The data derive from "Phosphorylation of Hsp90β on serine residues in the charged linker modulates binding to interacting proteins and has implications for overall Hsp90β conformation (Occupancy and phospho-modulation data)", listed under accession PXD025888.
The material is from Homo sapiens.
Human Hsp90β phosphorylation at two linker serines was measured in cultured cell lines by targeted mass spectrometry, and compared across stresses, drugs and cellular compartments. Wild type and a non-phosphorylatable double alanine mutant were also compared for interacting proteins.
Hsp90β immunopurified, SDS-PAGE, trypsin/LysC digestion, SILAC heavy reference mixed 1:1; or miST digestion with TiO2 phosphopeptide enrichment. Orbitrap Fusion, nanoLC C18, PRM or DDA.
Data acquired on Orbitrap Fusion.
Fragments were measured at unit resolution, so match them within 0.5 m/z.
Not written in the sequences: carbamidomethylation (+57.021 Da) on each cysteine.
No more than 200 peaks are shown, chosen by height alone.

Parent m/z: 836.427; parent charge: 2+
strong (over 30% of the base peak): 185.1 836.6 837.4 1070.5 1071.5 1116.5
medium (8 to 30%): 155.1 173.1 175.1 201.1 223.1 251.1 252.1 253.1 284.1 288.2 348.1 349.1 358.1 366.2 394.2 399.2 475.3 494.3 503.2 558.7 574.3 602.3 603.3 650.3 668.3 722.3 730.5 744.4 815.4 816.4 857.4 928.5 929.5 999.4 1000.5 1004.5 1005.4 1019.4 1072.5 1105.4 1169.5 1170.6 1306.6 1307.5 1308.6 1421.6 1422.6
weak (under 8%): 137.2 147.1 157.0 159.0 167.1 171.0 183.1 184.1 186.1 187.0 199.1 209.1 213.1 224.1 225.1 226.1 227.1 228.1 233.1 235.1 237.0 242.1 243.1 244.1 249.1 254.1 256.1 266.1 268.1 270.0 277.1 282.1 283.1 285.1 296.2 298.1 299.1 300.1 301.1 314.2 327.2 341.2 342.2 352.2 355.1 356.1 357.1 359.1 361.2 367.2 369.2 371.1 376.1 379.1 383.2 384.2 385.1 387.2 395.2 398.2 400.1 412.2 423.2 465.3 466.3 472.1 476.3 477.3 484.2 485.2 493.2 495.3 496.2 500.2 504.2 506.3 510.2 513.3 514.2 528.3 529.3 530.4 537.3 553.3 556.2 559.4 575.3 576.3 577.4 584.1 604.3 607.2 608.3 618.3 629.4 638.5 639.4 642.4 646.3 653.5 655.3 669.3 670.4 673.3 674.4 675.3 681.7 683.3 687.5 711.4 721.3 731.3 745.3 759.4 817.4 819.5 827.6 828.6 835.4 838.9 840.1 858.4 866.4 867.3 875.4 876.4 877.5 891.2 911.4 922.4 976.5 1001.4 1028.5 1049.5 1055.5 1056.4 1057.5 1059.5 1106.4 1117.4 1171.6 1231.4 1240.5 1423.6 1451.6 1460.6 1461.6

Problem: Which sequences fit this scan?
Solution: HLDHVAALFPGDVDR(+10), 99%

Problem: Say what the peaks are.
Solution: y1-18 = 167.1, y1 = 185.1, a2 = 223.1, b2-18 = 233.1, b2 = 251.1, y2-18 = 282.1, y2 = 300.1, b3-18 = 348.1, b3 = 366.2, b3 isotope = 367.2, y3 = 399.2, y3 isotope = 400.1, a4 = 475.3, y9(2+) = 500.2, b4 = 503.2, y4 = 514.2, a5 = 574.3, b5 = 602.3, y6-18 = 650.3, b6-18 = 655.3, y6 = 668.3, y6 isotope = 669.3, b6 = 673.3, b7 = 744.4, b7 isotope = 745.3, y7 = 815.4, y7 isotope = 816.4, precursor-18(2+) = 827.6, b8 = 857.4, y8-17 = 911.4, y8 = 928.5, y8 isotope = 929.5, a9 = 976.5, y9 = 999.4, y9 isotope = 1000.5, b9 = 1004.5, y10 = 1070.5, y10 isotope = 1071.5, y11 = 1169.5, y11 isotope = 1170.6, y12 = 1306.6, y12 isotope = 1307.5, y13 = 1421.6, y13 isotope = 1422.6